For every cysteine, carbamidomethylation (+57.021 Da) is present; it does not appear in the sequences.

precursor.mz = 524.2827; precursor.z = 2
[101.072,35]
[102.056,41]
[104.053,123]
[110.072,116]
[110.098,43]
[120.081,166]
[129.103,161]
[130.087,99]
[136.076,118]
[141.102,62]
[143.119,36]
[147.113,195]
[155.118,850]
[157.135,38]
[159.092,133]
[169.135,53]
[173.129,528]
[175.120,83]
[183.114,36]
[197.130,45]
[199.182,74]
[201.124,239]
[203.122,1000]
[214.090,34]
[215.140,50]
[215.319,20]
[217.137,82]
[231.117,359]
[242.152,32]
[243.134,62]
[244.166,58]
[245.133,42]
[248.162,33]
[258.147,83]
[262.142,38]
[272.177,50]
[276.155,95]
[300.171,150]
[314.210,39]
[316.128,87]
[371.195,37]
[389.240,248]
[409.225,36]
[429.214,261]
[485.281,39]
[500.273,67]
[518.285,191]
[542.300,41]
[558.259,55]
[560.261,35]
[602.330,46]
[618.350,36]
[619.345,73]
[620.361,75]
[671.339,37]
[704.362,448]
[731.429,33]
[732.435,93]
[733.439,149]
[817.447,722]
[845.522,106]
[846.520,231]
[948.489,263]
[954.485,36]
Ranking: {"VMLWELEK": 0.99}
PTMs: none
Elemental formula: C49H78N10O13S
Error: +3.6 ppm
Precursor neutral mass: 1046.551 Da
Fragment annotation: 102.056 -> E immonium | 104.053 -> M immonium | 129.103 -> y1-H2O | 130.087 -> y1-NH3 | 147.113 -> y1 | 159.092 -> W immonium | 203.122 -> a2 | 215.140 -> internal-EL-CO | 217.137 -> internal-ML-CO | 231.117 -> b2 | 243.134 -> internal-EL | 245.133 -> internal-ML | 258.147 -> y2-H2O | 272.177 -> internal-LW-CO | 276.155 -> y2 | 300.171 -> internal-LW | 316.128 -> internal-WE | 389.240 -> y3 | 409.225 -> y6^2+ | 429.214 -> internal-LWE | 500.273 -> y4-H2O | 518.285 -> y4 | 542.300 -> internal-LWEL | 558.259 -> internal-WELE | 704.362 -> y5 | 817.447 -> y6 | 948.489 -> y7

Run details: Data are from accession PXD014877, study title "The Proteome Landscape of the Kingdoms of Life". Recorded for this sample: organism: Gallus gallus; fraction: high-pH fraction 7. Protein cleavage by trypsin. Setup: Q Exactive, HCD.